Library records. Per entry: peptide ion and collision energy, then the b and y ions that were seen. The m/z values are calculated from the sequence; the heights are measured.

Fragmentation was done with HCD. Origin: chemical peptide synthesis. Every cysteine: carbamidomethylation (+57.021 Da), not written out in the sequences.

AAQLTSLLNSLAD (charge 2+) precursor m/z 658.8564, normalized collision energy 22
134.045	13	y1
143.081	3	b2
205.082	100	y2
271.140	34	b3
318.166	10	y3
384.224	28	b4
405.198	15	y4
485.272	39	b5
519.241	28	y5
572.304	6	b6
632.325	43	y6
685.388	21	b7
745.409	13	y7
798.472	29	b8
832.441	22	y8
912.515	18	b9
933.489	19	y9
999.547	40	b10
1046.573	7	y10
1112.631	16	b11

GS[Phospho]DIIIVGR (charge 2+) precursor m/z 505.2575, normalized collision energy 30
175.119	5	y1
232.140	17	y2
331.209	32	y3
340.054	1	b3
444.293	89	y4
453.138	3	b4
557.377	100	y5
670.461	15	y6
785.488	3	y7

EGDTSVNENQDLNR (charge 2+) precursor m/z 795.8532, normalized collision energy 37
175.119	25	y1
187.071	3	b2
289.162	22	y2
302.098	10	b3
402.246	56	y3
403.146	4	b4
490.178	4	b5
517.273	24	y4
589.246	1	b6
645.331	17	y5
759.374	47	y6
888.417	31	y7
1002.460	100	y8
1101.528	35	y9
1188.560	32	y10
1289.608	6	y11
1404.635	1	y12

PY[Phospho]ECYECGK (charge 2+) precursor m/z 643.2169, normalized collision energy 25
147.113	24	y1
204.134	60	y2
341.090	94	b2
364.165	100	y3
470.132	52	b3
493.208	27	y4
630.163	36	b4
656.271	25	y5
793.226	33	b5
816.302	38	y6
922.269	64	b6
945.344	99	y7
1082.300	19	b7
1139.321	6	b8
1188.374	76	y8

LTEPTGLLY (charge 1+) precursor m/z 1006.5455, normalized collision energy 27
215.139	3	b2
295.165	4	y2
344.182	4	b3
441.234	2	b4
465.271	1	y4
542.282	5	b5
566.318	3	y5
599.304	20	b6
663.371	100	y6
712.388	56	b7
792.414	10	y7
825.472	27	b8

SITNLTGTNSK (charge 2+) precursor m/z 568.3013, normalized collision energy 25
147.113	1	y1
201.123	42	b2
234.145	3	y2
302.171	14	b3
348.188	5	y3
416.214	7	b4
449.235	4	y4
468.243	32	y9^2
506.257	35	y5
524.785	1	y10^2
529.298	13	b5
607.305	80	y6
630.346	3	b6
720.389	29	y7
834.432	33	y8
935.479	100	y9

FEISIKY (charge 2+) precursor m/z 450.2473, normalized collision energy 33
182.081	46	y1
277.118	84	b2
310.176	100	y2
390.202	3	b3
423.260	17	y3
477.234	14	b4
510.292	33	y4
623.376	46	y5
752.419	21	y6

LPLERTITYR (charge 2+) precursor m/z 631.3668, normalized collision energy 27
175.119	100	y1
211.144	26	b2
338.182	11	y2
405.235	95	y6^2
453.271	9	b4
526.298	11	y8^2
552.314	11	y4
574.825	50	y9^2
653.362	33	y5
809.463	8	y6
823.504	14	b7
924.551	12	b8
1087.615	58	b9

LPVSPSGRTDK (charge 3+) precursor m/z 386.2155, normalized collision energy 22
147.113	2	y1
211.144	10	b2
380.701	32	y7^2
424.217	46	y8^2
473.751	44	y9^2
505.767	2	b10^2
522.278	100	y10^2
760.395	12	y7
847.427	12	y8

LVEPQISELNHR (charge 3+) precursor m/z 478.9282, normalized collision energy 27
175.119	5	y1
213.160	35	b2
312.178	4	y2
342.202	5	b3
378.193	8	y6^2
426.221	9	y3
434.735	5	y7^2
498.765	7	y8^2
539.305	11	y4
547.291	100	y9^2
567.314	3	b5
611.812	25	y10^2
661.347	15	y11^2
668.347	11	y5
755.379	38	y6
868.464	17	y7
996.522	3	y8
1093.575	3	y9

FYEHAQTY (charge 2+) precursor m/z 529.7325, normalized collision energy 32
182.081	100	y1
311.139	9	b2
374.667	6	y6^2
388.672	4	b6^2
439.196	2	b7^2
577.241	18	b4
619.283	7	y5
648.278	31	b5
748.326	16	y6
776.336	33	b6
877.384	18	b7
911.389	10	y7